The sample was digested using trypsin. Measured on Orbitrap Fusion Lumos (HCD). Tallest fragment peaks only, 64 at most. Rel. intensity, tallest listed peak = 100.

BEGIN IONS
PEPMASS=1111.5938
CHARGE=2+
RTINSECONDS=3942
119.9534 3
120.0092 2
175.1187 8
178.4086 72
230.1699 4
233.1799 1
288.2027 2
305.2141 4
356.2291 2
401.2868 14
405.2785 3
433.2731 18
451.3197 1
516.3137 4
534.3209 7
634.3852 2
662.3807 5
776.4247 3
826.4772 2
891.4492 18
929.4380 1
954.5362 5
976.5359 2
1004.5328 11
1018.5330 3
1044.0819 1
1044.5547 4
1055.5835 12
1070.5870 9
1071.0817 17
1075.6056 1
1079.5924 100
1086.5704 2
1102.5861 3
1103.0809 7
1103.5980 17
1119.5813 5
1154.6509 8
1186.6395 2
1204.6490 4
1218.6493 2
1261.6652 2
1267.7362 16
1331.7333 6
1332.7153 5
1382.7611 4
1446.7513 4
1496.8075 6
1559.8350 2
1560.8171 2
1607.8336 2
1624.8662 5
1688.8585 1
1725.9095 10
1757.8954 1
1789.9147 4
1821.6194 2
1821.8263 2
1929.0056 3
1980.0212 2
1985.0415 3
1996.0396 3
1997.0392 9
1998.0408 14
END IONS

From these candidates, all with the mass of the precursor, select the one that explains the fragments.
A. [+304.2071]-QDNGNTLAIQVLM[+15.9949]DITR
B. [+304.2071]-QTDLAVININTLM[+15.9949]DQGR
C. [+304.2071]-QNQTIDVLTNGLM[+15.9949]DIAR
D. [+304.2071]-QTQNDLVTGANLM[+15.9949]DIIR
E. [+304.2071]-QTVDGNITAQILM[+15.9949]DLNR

D, that is, [+304.2071]-QTQNDLVTGANLM[+15.9949]DIIR. b and y ions that find a matching peak: 4 for A, 5 for B, 9 for C, 23 for D and 8 for E.

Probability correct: 0.99
Peak annotations: 175.1187 (y1+), 288.2027 (y2+), 401.2868 (y3+), 516.3137 (y4+), 1018.5330 (y9+), 1119.5813 (y10+), 1218.6493 (y11+), 1331.7333 (y12+), 1560.8171 (y14+), 1688.8585 (y15+), 1789.9147 (y16+), 433.2731 (b1+), 534.3209 (b2+), 662.3807 (b3+), 776.4247 (b4+), 891.4492 (b5+), 1004.5328 (b6+), 1103.5980 (b7+), 1204.6490 (b8+), 1261.6652 (b9+), 1332.7153 (b10+), 1446.7513 (b11+), 1559.8350 (b12+), 826.4772 (y7-CH4SO+), 954.5362 (y9-CH4SO+), 1055.5835 (y10-CH4SO+), 1154.6509 (y11-CH4SO+), 1267.7362 (y12-CH4SO+), 1382.7611 (y13-CH4SO+), 1496.8075 (y14-CH4SO+), 1624.8662 (y15-CH4SO+), 1725.9095 (y16-CH4SO+), 1086.5704 (b7-NH3+), 1186.6395 (b8-H2O+), 1757.8954 (b14-CH4SO+), 405.2785 (a1+), 634.3852 (a3+), 976.5359 (a6+), 1075.6056 (a7+), 1079.5924 (precursor-CH4SO++), 1102.5861 (precursor-H2O++), 1103.0809 (precursor-NH3++), 305.2141 (whole tag)